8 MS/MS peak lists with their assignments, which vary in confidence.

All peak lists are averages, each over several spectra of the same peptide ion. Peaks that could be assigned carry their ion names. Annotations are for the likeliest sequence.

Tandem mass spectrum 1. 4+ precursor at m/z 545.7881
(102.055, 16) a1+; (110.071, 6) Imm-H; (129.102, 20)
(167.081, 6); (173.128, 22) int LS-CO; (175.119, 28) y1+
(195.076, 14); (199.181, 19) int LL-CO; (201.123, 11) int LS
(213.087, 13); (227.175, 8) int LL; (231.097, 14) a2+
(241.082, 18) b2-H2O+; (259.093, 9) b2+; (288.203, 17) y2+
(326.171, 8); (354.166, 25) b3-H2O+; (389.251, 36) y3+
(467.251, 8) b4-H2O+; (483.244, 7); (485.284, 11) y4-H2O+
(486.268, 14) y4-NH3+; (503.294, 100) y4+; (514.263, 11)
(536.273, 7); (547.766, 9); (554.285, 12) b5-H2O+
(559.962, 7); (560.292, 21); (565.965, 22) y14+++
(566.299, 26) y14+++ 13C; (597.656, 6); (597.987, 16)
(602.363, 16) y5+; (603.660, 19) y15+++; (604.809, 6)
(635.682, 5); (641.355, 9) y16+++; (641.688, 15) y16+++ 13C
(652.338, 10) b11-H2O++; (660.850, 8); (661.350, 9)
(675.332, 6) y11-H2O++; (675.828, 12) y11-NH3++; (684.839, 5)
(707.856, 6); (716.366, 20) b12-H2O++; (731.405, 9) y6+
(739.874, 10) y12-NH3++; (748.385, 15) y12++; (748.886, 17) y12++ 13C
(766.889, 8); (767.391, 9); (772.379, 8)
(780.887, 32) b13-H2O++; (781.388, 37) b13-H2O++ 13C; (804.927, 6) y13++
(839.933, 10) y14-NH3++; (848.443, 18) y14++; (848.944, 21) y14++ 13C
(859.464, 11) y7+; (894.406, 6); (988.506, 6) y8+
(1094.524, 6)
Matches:
#1 EELLSLKQNHEQEVNTLR (high, 99%)
Protein: Keratin, type I cuticular Ha3-II (KRT33B, Q14525) | Residues: 185-202

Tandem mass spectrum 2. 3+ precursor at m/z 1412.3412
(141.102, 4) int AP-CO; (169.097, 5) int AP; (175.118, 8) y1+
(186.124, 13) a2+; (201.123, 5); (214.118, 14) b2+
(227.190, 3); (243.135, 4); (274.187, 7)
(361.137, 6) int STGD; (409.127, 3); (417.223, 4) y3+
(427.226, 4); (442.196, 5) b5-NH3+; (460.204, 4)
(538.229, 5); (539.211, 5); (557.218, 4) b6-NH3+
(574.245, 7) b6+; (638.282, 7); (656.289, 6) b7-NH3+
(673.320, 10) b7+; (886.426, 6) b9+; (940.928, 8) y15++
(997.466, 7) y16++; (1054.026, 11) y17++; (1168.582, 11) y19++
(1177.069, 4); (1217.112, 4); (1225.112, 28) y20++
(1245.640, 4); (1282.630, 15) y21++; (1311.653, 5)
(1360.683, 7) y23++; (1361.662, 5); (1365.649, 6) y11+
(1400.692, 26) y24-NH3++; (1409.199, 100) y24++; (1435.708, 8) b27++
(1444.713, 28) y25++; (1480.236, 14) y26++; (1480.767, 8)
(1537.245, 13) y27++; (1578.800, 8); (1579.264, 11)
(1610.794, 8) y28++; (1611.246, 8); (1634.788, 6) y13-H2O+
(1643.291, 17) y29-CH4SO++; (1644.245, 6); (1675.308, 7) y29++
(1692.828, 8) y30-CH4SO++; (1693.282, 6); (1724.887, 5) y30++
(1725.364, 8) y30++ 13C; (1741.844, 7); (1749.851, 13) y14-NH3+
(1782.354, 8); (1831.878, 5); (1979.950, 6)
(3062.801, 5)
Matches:
#1 NVSTGDVNVEM[+15.9949]NAAPGVDLTQLLNNMRSQYEQLAEQNR (high, 99%)
Protein: Keratin, type I cytoskeletal 10 (KRT10, P13645) | Residues: 296-333

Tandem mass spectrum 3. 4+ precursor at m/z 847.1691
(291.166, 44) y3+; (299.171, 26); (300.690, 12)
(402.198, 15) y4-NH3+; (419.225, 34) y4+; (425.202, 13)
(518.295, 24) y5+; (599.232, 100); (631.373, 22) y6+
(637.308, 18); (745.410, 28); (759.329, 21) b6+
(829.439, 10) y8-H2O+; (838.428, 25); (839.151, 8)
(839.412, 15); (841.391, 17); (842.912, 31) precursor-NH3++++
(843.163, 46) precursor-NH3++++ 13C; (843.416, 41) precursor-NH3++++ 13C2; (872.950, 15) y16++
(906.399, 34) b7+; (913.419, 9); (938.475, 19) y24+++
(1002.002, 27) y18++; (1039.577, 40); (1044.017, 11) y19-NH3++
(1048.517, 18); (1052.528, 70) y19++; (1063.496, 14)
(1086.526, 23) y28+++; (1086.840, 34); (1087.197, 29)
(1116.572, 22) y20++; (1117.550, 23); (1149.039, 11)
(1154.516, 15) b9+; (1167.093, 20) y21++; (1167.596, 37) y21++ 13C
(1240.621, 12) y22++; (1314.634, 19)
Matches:
#1 KDAEEWFFTKTEELNREVATNSELVQSGK (fairly high, 90%)
Protein: Keratin, type I cytoskeletal 14 (KRT14, P02533) | Residues: 300-328

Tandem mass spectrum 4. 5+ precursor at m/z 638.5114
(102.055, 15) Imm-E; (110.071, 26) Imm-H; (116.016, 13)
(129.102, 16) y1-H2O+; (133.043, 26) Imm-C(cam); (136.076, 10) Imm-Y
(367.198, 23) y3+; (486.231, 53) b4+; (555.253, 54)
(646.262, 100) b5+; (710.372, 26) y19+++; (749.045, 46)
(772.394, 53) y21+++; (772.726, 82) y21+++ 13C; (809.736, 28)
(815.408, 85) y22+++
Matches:
#1 REAEC[+57.0215]VEADSGRLASELNHVQEVLEGYK (low, 60%)

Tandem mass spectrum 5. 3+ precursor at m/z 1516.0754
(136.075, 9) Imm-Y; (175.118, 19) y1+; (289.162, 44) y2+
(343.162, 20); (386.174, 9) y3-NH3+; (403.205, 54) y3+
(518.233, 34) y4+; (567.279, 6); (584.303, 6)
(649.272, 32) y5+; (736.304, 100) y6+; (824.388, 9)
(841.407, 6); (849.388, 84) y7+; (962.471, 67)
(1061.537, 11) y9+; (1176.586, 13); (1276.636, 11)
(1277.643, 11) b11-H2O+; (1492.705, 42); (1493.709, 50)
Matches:
#1 VDSLTDEIKFFKC[+57.0215]LYEGEITQIQSHISDTSIVLSMDNNR (low, 60%)

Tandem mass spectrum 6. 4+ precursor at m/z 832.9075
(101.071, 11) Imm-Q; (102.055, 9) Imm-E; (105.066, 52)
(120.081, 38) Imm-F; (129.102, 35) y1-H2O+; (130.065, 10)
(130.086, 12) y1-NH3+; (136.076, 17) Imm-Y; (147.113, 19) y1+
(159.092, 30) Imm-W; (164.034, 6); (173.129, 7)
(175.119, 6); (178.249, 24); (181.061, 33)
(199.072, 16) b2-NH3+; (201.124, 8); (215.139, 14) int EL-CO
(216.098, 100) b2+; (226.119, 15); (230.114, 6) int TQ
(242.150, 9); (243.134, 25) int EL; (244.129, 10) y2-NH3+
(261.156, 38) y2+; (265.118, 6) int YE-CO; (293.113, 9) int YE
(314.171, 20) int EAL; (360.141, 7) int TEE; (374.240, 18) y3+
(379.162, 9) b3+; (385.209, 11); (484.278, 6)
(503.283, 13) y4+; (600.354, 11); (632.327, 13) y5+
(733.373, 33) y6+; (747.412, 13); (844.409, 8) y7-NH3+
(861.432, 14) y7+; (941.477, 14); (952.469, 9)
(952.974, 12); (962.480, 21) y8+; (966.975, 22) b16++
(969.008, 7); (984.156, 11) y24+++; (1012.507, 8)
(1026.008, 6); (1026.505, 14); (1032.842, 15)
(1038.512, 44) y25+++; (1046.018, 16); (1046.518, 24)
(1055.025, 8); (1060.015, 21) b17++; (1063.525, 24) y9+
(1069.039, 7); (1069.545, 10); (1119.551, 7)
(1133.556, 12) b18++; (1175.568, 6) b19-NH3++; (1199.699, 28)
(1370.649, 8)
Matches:
#1 SQYEALVETNRREVEQWFTTQTEELNK (high, 99%)
Protein: Keratin, type I cuticular Ha1 (KRT31, Q15323) | Residues: 230-256

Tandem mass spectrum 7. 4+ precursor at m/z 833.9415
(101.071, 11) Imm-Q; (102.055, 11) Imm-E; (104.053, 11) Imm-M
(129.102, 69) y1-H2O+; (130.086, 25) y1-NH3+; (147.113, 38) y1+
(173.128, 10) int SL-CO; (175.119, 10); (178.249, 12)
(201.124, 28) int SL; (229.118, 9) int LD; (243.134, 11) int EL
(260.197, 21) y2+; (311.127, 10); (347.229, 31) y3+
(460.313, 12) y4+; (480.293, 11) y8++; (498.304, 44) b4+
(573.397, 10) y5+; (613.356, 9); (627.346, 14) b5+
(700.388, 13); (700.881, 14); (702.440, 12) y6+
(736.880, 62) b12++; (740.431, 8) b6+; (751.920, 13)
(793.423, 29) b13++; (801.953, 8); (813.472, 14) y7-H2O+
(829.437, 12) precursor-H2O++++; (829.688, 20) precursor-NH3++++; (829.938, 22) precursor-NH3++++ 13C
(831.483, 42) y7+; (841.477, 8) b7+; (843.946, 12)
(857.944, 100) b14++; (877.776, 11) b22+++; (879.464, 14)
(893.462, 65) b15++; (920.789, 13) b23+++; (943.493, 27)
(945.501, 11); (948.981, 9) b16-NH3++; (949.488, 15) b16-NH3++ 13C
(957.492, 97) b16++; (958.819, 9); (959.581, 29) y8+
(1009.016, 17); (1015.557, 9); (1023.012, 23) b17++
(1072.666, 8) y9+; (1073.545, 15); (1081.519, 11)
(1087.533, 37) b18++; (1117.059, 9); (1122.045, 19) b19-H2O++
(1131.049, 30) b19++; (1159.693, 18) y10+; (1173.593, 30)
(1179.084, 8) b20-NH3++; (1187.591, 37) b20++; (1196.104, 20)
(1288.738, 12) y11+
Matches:
#1 RILDELTLC[+57.0215]RSDLEAQMESLKEELLSLK (high, 99%)
Protein: Keratin, type I cuticular Ha3-II (KRT33B, Q14525) | Residues: 164-191

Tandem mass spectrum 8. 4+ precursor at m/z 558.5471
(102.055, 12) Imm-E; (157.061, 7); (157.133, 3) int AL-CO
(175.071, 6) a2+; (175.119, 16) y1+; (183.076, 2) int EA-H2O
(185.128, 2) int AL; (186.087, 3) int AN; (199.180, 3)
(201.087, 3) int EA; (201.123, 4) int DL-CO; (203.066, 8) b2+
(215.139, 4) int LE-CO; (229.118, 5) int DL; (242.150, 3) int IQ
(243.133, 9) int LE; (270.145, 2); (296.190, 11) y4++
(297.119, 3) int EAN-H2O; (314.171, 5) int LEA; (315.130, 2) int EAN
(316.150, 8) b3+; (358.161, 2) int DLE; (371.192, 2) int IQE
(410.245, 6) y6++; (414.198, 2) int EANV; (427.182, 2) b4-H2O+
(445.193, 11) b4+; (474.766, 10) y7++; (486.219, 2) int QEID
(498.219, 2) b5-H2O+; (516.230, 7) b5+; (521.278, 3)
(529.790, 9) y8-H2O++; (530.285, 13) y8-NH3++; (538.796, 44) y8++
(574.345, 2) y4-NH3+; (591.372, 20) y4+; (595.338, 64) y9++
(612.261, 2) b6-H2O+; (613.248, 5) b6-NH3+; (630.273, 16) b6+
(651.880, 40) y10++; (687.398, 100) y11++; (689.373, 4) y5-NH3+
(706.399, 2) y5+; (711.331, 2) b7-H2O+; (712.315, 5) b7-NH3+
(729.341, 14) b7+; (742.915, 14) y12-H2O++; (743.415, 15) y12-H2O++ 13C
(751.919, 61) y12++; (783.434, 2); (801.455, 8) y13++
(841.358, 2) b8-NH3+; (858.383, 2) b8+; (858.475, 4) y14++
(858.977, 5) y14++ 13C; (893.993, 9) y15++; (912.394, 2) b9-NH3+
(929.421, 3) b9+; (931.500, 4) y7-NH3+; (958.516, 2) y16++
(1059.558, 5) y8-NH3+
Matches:
#1 SDLEANVEALIQEIDFLRR (high, 99%)

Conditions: The biological material was derived from Homo sapiens. Fragmentation used: HCD.